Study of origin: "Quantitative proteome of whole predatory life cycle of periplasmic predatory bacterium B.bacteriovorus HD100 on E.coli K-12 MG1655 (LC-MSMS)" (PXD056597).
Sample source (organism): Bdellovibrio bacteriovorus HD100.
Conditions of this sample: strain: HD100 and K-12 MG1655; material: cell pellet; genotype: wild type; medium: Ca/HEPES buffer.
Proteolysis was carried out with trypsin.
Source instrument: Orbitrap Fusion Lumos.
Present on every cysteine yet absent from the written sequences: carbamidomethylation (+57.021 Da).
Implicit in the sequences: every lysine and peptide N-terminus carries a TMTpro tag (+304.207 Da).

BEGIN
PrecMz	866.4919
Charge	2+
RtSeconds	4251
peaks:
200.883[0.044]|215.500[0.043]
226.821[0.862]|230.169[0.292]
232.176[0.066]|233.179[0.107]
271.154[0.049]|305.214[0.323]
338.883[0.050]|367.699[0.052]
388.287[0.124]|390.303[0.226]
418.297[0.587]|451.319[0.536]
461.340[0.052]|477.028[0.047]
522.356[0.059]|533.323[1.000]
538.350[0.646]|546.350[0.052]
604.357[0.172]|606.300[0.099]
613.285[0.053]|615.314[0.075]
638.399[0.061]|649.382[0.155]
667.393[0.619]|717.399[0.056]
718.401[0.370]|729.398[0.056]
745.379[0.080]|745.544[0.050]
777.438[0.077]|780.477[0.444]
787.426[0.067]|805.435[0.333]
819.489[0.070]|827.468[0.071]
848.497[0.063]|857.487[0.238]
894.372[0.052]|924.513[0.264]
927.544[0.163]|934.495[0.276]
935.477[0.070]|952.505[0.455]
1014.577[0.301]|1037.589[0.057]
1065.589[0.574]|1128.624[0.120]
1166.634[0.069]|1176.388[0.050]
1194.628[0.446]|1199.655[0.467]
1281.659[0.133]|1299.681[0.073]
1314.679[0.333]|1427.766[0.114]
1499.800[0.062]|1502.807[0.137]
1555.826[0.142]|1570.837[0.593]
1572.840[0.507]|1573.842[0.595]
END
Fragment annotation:
451.319: y1
538.350: y2
667.393: y3
780.477: y4
927.544: y5
1014.577: y6
1128.624: y7
1199.655: y8
1314.679: y9
418.297: b1
533.323: b2
604.357: b3
718.401: b4
805.435: b5
952.505: b6
1065.589: b7
1194.628: b8
1281.659: b9
649.382: y3-H2O
787.426: b5-H2O
934.495: b6-H2O
935.477: b6-NH3
390.303: a1
777.438: a5
924.513: a6
1037.589: a7
1166.634: a8
857.487: precursor-H2O 2+
305.214: whole tag
Candidate sequences:
1. LDANSFIESK 99%
Elemental formula: C65[13C]14H128N14[15N]4O24
Backbone bonds with an ion: 9 of 9
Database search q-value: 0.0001
Taxon: Bdellovibrio bacteriovorus